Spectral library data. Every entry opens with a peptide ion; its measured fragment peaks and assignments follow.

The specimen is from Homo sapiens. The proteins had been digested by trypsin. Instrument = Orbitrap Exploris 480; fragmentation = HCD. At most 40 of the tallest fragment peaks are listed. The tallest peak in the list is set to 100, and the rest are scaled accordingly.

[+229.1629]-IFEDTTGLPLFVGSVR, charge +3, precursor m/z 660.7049
'110.071','12'
'120.081','53' imm(F)
'136.076','12'
'167.082','11'
'175.119','22' y1
'183.149','47' LP-28 internal
'211.145','27' LP internal
'226.117','7'
'227.852','7'
'230.170','45' intact tag
'315.257','8' a1
'343.254','21' b1
'358.214','14' PLF internal
'376.276','18'
'418.239','19' y4
'450.738','21'
'488.266','9'
'490.323','24' b2
'517.308','28' y5
'591.352','7'
'607.302','11'
'609.819','12'
'619.366','24' b3
'664.379','57' y6
'734.388','49' b4
'777.459','19' y7
'811.350','16'
'874.515','100' y8
'936.494','17' b6
'993.511','64' b7
'1107.609','11'
Assignment confidence: secure

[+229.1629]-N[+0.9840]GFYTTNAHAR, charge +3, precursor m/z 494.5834
'110.071','95' imm(H)
'112.087','5' imm(R-17)
'120.081','27' imm(F)
'133.043','8'
'136.076','100' imm(Y)
'155.081','5'
'158.092','6' y1-17
'175.119','27' y1
'199.108','5'
'209.103','10' AH internal
'230.170','62' intact tag
'246.156','12' y2
'248.181','35'
'273.213','6'
'345.196','29' b1
'358.229','10'
'366.187','8' y3-17
'376.275','24'
'383.216','17' y3
'402.219','26' b2
'447.312','15'
'454.252','20' y4
'467.287','8'
'486.777','7'
'490.320','5'
'521.292','34' a3
'548.281','5'
'549.287','83' b3
'551.273','10' y5-17
'568.295','32' y5
'576.357','12'
'652.318','6' y6-17
'669.344','27' y6
'672.275','9'
'673.409','19'
'684.354','23' a4
'712.350','32' b4
'770.389','16' y7
'795.383','8' b5-18
'813.399','5' b5
Assignment confidence: secure

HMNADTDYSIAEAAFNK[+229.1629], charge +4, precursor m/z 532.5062
'110.071','33' imm(H)
'120.081','100' imm(F)
'133.043','6'
'136.075','65' imm(Y)
'173.092','8' AE-28 internal
'173.128','12' SI-28 internal
'175.119','8'
'193.108','11'
'201.087','25' AE internal
'201.123','10' SI internal
'230.170','62' intact tag
'248.181','10'
'269.107','16' b2
'272.124','12' AEA internal
'301.208','9'
'344.250','9'
'365.139','8' b3-18
'365.239','6'
'372.243','38'
'376.275','72' y1
'383.148','6' b3
'441.263','6'
'447.314','8'
'454.186','13' b4
'473.294','15' y2-17
'490.318','70' y2
'504.278','74'
'509.193','9' b9-18^2
'542.311','10'
'569.217','14' b5
'637.389','28' y3
'652.256','10' b6-18
'670.264','8' b6
'708.425','20' y4
'721.360','7'
'767.285','8' b7-18
'779.462','8' y5
'785.285','32' b7
'1017.369','18' b9-18
'1035.391','7' b9
Assignment confidence: secure

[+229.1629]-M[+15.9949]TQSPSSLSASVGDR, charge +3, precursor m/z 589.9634
'110.071','20'
'157.097','14' VG internal
'158.092','12' y1-17
'175.119','47' y1
'185.092','13' SP internal
'193.634','11'
'227.848','11'
'230.171','38' intact tag
'236.102','15'
'239.138','14'
'248.182','13'
'254.114','17'
'330.141','12' y3-17
'338.171','13'
'347.171','30' y3
'377.206','16' b1
'446.234','16' y4
'478.252','16' b2
'519.275','23'
'533.265','39' y5
'542.311','22' b3-64
'560.331','16'
'562.309','14'
'575.599','20'
'601.352','17'
'604.304','39' y6
'606.311','42' b3
'629.346','38' b4-64
'665.347','13' a4
'675.331','12' b4-18
'676.335','12'
'691.337','100' y7
'693.342','84' b4
'804.423','14' y8
'882.452','13'
'891.454','20' y9
'946.461','14' b7-18
'964.480','14'
'978.487','22' y10
'1075.531','13' y11
Assignment confidence: secure